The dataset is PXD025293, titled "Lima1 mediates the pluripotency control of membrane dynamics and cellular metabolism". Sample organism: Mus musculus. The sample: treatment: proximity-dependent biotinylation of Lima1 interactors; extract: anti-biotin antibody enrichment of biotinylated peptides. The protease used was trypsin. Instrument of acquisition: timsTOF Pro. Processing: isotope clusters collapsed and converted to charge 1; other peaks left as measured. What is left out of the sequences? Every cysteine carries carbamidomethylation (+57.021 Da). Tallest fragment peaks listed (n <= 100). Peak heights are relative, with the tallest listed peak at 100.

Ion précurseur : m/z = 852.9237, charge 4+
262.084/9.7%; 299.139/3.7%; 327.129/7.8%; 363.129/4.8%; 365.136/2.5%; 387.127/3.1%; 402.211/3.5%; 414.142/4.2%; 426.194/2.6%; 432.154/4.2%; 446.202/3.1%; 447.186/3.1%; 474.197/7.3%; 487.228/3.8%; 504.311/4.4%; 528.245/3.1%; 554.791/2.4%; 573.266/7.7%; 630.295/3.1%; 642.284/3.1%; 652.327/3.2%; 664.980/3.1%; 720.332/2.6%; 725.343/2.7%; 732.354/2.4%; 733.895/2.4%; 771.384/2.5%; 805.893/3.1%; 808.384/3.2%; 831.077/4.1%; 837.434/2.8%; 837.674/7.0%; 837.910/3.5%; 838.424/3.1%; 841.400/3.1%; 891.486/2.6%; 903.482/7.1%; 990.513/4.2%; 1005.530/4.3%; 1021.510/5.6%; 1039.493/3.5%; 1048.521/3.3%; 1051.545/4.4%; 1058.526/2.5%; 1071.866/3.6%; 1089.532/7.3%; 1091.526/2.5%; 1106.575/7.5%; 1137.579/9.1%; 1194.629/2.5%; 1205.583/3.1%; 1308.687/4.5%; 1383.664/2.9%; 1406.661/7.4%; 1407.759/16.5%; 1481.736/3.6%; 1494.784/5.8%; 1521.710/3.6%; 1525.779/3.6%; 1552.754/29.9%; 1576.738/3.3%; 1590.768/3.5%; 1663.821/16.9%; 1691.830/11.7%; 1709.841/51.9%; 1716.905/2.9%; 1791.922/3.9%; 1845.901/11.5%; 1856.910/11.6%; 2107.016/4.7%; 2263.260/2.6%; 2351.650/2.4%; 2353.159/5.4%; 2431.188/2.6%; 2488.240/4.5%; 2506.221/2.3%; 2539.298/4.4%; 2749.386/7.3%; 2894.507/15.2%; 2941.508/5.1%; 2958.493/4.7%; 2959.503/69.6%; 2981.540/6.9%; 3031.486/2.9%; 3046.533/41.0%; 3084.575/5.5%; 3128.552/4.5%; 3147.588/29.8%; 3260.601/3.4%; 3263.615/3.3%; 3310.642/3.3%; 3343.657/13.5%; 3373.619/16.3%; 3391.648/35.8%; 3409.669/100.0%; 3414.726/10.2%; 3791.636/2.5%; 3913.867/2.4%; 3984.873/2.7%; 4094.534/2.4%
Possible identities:
- M(ox)NTSPLFLHFVIM(ox)HGVPSFDTGGACRPFLK (0.90)
Modifications: oxidation on M1 and oxidation on M13
Chemical formula: C155H234N40O41S3
Precursor mass error: +1.2 ppm
Intensity explained: 33%
Protein: Tensin-3 (Tns3, Q5SSZ5)
Species: Mus musculus
Peak identities: 262.084 = b2; 363.129 = b3; 402.211 = y6-NH3 2+; 432.154 = b4-H2O; 447.186 = PSFD internal; 504.311 = y4; 642.284 = b6-H2O; 652.327 = b11 2+; 664.980 = y18 3+; 891.486 = y7; 1005.530 = y9; 1039.493 = b9-H2O; 1106.575 = y10; 1552.754 = y14; 1691.830 = y16-NH3; 1845.901 = y17; 1856.910 = b16; 2749.386 = y24; 2941.508 = y26-H2O; 2959.503 = y26; 3046.533 = y27; 3147.588 = y28